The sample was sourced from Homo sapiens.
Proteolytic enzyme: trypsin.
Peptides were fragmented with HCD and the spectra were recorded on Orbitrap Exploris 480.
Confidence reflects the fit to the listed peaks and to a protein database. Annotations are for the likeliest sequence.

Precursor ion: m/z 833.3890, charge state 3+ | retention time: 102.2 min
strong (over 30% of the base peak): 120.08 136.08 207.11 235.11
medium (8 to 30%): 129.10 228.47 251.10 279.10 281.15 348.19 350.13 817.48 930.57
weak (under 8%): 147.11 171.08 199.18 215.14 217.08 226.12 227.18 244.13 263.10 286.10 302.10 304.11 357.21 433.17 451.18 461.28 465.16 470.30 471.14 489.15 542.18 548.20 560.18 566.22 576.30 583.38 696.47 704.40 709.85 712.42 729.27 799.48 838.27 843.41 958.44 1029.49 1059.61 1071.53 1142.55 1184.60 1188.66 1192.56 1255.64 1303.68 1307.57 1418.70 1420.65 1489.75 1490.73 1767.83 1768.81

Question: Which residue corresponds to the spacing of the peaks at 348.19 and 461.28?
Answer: Between the peaks lies a gap of 113.09, matching leucine or isoleucine (L/I), for which the residue mass is 113.08.

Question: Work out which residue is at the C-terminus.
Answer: Valine, V.

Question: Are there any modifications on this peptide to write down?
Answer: None.

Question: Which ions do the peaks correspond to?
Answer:
ion	m/z
y2 +YV	281.15
b2 +SF	235.11
b3 +I	348.19
b4 +L	461.28
b5 +D	576.30
b6 +K	704.40
b7 +I	817.48
b8 +I	930.57
b9 +E	1059.61
b10 +E	1188.66
b11 +D	1303.68
b12 +D	1418.70
b12++	709.85
b13 +A	1489.75
b15 +YD	1767.83
b7-H2O	799.48
a2	207.11
internal-IL-CO	199.18
internal-TD	217.08
internal-IL	227.18
internal-DK	244.13
internal-YD-CO	251.10
internal-DF	263.10
internal-YD	279.10
internal-STD-H2O	286.10
internal-DDA	302.10
internal-STD	304.11
internal-DAY	350.13
internal-LDK	357.21
internal-DDAY	465.16
internal-ILDK	470.30
internal-EEDD	489.15
imm(F)	120.08
imm(Y)	136.08

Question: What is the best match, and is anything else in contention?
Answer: SFILDKIIEEDDAYDFSTDYV
Confidence in the match: 99%

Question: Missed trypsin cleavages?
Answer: 1, after K6.

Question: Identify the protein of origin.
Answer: Guanine nucleotide-binding protein-like 3 (GNL3, Q9BVP2), residues 529 to 549.

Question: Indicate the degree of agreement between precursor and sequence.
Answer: Using the theoretical m/z of 833.3881, one obtains an error of +1.1 ppm.